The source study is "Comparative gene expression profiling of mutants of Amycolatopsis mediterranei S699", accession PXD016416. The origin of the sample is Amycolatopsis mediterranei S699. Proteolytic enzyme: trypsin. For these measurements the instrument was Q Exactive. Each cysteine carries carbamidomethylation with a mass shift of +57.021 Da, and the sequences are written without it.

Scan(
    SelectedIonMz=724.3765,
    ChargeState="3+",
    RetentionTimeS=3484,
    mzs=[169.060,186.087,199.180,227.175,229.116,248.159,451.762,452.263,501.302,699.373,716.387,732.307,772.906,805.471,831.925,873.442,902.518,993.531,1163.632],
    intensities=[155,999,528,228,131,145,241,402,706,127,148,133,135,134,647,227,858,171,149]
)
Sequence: GQLQAEFSFANVHQIPGVTK [strong, 90%]
PTMs: none | Molecular formula: C98H151N27O29 | Monoisotopic mass: 2170.1171 Da | Matched intensity: 41% | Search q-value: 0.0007 | Organism: Amycolatopsis mediterranei | Observed mass: 2170.108 Da
Peak labels:
248.16	y2
501.30	y5
1163.63	y11
699.37	y13^2
772.91	y14^2
993.53	y18^2
186.09	b2
169.06	b2-17